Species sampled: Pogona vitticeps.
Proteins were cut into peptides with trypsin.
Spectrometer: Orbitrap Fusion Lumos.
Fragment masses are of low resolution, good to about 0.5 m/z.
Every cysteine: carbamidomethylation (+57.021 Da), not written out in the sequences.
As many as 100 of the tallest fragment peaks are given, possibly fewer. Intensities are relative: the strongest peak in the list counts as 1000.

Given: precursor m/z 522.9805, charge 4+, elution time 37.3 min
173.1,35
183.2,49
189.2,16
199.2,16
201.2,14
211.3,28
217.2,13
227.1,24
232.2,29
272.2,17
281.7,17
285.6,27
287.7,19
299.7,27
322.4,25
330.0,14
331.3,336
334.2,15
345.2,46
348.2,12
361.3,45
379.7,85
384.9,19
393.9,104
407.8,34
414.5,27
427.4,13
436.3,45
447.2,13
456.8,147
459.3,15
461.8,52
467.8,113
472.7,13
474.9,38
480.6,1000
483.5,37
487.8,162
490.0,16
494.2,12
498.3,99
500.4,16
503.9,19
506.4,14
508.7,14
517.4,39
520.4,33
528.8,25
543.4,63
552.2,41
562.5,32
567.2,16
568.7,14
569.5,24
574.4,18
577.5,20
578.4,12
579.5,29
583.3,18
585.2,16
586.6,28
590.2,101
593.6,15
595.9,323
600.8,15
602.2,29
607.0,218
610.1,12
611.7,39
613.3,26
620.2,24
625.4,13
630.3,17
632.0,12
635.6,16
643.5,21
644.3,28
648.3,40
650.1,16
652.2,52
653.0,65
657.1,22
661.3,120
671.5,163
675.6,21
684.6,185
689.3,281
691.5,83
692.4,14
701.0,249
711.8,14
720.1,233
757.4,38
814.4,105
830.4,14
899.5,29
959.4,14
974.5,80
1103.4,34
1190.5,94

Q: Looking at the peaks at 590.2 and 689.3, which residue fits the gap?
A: Difference 99.1, in line with valine (V) (residue mass 99.1).

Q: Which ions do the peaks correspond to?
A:
232.2 y2 +GR
361.3 y3 +E
498.3 y4 +H
757.4 y6 +CV
814.4 y7 +G
407.8 y7²⁺
974.5 y8 +C
487.8 y8²⁺
1103.4 y9 +E
552.2 y9²⁺
1190.5 y10 +S
595.9 y10²⁺
652.2 y11²⁺ +L
701.0 y12²⁺ +P
467.8 y12³⁺
590.2 b5
689.3 b6 +V
345.2 b6²⁺
393.9 b7²⁺ +P
899.5 b8 +L
661.3 a6

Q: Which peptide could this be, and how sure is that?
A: SGERCVPLSECGCVHEGR
How sure: 0.99
Alternative assignments: nothing close

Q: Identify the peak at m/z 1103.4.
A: Peak m/z 1103.4 -> y9: the last 9 residues (ECGCVHEGR), charge 1+.

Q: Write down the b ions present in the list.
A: b5, b6, b7 and b8.

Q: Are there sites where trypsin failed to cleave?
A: 1 in total, after R4.

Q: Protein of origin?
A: IgGFc-binding protein-like (LOC110091486, A0A6J0VEL6), residues 875 to 892.